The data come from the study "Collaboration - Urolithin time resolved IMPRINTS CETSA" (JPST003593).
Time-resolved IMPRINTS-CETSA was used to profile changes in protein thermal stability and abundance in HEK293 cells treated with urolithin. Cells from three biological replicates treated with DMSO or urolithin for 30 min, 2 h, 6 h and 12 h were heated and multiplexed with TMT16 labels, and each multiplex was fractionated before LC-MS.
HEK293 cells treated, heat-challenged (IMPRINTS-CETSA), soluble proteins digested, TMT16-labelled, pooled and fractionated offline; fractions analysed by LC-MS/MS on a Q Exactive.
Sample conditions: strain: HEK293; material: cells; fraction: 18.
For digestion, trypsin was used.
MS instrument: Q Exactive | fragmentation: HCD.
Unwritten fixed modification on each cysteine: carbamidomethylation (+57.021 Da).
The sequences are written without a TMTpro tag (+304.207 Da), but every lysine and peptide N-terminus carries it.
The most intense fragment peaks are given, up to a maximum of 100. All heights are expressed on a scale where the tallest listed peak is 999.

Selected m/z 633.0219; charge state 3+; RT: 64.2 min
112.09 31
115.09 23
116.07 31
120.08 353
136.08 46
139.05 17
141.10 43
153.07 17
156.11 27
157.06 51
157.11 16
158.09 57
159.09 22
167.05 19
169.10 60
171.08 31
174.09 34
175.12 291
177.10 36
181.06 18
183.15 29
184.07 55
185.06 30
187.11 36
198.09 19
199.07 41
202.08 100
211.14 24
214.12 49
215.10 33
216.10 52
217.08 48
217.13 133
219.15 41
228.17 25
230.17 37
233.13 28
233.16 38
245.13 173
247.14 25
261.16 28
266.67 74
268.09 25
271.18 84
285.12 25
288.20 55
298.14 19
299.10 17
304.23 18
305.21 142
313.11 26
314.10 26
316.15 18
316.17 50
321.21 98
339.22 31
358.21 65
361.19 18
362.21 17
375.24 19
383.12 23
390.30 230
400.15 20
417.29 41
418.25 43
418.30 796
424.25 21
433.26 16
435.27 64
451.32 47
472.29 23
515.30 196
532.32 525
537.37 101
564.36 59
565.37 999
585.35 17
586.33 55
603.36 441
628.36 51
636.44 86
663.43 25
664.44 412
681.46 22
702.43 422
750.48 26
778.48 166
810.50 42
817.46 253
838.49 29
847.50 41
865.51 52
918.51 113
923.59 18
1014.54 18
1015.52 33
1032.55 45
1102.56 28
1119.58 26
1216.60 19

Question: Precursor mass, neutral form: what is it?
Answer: Using (m/z − 1.00728) × 3, the mass is 1896.044 Da.

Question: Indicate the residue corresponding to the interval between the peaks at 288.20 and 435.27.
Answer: Spacing 147.07 -> phenylalanine (F), residue mass 147.07.

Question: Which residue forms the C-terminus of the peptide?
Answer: R, arginine.

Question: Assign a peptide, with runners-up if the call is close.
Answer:
- IFVNSNTDVAPFLR: 0.99

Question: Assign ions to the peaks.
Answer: immonium R-NH3 112.09 | immonium F 120.08 | internal AP-CO 141.10 | y1-H2O 157.11 | y1-NH3 158.09 | internal AP 169.10 | internal NS-CO 174.09 | y1 175.12 | internal NS-H2O 184.07 | internal DV-CO 187.11 | internal NT-H2O 198.09 | internal TD-H2O 199.07 | internal NS 202.08 | internal VN 214.12 | internal DV 215.10 | internal NT 216.10 | internal TD 217.08 | internal PF-CO 217.13 | internal FV-CO 219.15 | internal FL-CO 233.16 | internal PF 245.13 | internal FV 247.14 | internal FL 261.16 | y4++ 266.67 | y2-NH3 271.18 | y2 288.20 | internal TDV-H2O 298.14 | cleaved tag 305.21 | internal TDV 316.15 | internal APF 316.17 | internal PFL 358.21 | internal FVN 361.19 | a1 390.30 | y3-NH3 418.25 | b1 418.30 | y3 435.27 | y4-NH3 515.30 | y4 532.32 | a2 537.37 | b2 565.37 | y5-NH3 586.33 | y5 603.36 | a3 636.44 | b3 664.44 | y6 702.43 | a4 750.48 | b4 778.48 | y7 817.46 | b5-H2O 847.50 | b5 865.51 | y8 918.51 | y9-H2O 1014.54 | y9-NH3 1015.52 | y9 1032.55 | y10-NH3 1102.56 | y10 1119.58 | y11-NH3 1216.60

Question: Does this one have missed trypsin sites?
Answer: No, none.